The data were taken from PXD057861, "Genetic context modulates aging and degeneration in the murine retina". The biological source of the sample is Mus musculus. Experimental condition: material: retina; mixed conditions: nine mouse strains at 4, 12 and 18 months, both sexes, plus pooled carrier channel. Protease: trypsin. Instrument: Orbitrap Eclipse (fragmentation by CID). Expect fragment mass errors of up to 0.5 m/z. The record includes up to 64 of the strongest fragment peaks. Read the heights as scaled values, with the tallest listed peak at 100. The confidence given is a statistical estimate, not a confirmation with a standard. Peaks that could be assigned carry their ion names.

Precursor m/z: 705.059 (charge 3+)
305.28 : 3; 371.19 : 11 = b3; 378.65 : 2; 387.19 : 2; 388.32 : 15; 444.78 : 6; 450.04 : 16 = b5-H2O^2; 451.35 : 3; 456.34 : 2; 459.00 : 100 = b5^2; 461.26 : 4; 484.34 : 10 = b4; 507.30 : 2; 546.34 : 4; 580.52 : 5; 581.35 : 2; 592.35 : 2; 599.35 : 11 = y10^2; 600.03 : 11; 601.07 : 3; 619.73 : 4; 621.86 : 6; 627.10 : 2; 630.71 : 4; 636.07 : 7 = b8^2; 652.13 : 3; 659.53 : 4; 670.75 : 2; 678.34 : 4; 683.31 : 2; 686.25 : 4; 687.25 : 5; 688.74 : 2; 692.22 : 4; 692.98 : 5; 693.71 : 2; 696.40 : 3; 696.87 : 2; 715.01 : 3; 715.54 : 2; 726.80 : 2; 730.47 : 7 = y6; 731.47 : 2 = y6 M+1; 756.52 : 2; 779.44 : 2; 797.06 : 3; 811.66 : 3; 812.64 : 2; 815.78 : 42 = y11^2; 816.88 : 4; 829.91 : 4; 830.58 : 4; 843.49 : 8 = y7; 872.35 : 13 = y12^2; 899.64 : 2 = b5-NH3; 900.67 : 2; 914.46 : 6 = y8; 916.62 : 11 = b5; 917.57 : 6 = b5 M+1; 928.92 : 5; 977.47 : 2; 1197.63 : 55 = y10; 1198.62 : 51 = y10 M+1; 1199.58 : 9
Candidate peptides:
* C(+57.02)PLLK(+304.21)PWALTFSYGR	99%
Mods: carbamidomethylation on C1 and a TMTpro tag on K5; Theoretical neutral mass: 2112.1515 Da; Cleavages seen: 6 of 14; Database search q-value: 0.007; Precursor neutral mass: 2112.155 Da; Order not fixed by the main ion series: C1-L3, P6-W7, T10-R15